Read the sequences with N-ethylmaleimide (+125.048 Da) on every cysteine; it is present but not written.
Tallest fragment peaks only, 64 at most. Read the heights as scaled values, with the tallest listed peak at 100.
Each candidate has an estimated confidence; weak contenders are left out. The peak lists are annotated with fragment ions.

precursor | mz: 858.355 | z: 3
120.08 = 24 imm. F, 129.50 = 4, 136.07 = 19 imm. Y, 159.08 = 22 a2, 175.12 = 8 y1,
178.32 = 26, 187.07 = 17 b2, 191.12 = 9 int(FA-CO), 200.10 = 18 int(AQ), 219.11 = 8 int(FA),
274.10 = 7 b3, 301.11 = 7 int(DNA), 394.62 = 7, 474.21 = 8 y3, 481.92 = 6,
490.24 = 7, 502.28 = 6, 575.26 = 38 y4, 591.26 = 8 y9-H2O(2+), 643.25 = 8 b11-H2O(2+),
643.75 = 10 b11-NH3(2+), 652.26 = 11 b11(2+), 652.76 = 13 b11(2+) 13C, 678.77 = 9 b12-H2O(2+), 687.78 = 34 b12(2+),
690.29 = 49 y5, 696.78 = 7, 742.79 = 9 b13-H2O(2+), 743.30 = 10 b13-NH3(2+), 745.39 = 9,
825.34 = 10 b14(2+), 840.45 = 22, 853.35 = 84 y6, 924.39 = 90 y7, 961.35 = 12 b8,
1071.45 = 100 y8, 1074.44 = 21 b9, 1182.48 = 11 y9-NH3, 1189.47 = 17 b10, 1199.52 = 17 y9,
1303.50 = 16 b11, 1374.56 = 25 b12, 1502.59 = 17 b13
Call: DASEYEHELDNAQFAYDTACR
Match probability: 99%
Competing matches: none in contention
Share of listed intensity explained: 89% | Backbone bonds with an ion: 14 of 20 | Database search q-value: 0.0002

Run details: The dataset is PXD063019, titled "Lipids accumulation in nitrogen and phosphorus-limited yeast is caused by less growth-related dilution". Organisms in this study: Yarrowia lipolytica and Rhodotorula toruloides. Proteins were proteolysed with trypsin. Spectra were acquired by HCD fragmentation.